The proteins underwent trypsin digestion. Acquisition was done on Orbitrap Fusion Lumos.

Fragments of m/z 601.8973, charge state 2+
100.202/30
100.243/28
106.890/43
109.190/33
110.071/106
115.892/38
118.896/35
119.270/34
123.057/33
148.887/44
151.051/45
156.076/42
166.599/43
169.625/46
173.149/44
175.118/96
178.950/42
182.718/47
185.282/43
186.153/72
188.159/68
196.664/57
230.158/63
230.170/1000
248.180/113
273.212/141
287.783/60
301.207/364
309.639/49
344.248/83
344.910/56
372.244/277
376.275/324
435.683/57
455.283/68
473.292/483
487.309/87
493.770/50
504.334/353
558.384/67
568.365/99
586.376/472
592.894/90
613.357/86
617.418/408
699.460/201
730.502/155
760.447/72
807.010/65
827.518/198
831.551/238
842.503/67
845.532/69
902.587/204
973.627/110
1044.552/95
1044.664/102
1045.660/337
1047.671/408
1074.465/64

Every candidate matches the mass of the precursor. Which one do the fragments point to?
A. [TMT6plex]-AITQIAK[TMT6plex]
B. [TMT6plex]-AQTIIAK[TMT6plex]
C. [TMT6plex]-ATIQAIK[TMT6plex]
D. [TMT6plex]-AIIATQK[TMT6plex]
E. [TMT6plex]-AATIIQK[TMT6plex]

Candidate E. For the b and y ions, the match counts are 4 for A, 4 for B, 4 for C, 6 for D and 12 for E.

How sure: almost certain
Peak identities:
- 230.170: cleaved tag
- 473.292: b3
- 586.376: b4
- 617.418: y3
- 301.207: b1
- 504.334: y2
- 376.275: y1
- 372.244: b2
- 831.551: y5
- 902.587: y6
- 699.460: b5
- 827.518: b6
- 730.502: y4
- 273.212: a1
- 568.365: b4-H2O
- 592.894: prec-H2O(2+)
- 487.309: y2-NH3
- 344.248: a2
- 455.283: b3-H2O
- 558.384: a4